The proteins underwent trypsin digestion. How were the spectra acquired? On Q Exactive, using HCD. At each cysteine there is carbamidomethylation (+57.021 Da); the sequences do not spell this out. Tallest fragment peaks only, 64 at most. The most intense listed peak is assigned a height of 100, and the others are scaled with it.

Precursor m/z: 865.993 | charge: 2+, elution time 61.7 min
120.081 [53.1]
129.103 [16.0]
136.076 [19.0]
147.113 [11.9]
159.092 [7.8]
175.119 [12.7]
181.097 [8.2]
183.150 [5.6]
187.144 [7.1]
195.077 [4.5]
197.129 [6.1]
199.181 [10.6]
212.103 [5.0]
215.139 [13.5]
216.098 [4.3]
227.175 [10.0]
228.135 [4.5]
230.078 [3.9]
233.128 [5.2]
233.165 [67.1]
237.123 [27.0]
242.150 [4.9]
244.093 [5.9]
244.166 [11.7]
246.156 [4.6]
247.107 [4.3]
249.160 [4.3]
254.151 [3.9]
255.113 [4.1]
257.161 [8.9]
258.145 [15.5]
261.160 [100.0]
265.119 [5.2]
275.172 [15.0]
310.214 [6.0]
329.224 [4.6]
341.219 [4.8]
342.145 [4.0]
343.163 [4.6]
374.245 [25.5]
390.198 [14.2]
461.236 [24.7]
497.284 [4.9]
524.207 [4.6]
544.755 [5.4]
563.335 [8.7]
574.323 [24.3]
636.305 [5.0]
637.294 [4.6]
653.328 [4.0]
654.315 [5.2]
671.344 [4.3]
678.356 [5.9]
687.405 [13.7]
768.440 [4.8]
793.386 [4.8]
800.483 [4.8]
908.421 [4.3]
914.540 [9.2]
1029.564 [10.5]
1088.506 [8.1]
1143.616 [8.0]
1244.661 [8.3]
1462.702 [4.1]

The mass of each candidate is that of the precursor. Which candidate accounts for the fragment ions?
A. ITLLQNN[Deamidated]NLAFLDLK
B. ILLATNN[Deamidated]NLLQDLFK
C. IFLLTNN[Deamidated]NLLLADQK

C
b and y ions matched to peaks: 2 for A, 2 for B and 13 for C.

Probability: 85%
Close rivals: IFLLTNNN[Deamidated]LLLADQK [10%]
Peak identities, assuming the first:
| m/z | ion |
|---|---|
| 261.160 | b2 |
| 233.165 | a2 |
| 120.081 | immonium F |
| 374.245 | b3 |
| 461.236 | y4 |
| 574.323 | y5 |
| 129.103 | y1-H2O |
| 258.145 | y2-NH3 |
| 275.172 | y2 |
| 390.198 | y3 |
| 687.405 | y6 |
| 215.139 | int LT |
| 147.113 | y1 |
| 199.181 | int LL-CO |
| 1029.564 | y9 |
| 227.175 | int LL |
| 914.540 | y8 |
| 257.161 | y2-H2O |
| 1244.661 | y11 |
| 1143.616 | y10 |
| 187.144 | int LT-CO |
| 197.129 | int LT-H2O |
| 244.093 | int DQ |
| 800.483 | y7 |
| 341.219 | int NLL |
| 343.163 | int N[Deamidated]NL |
| 228.135 | int NL |
| 216.098 | int TN |
| 230.078 | int NN[Deamidated] |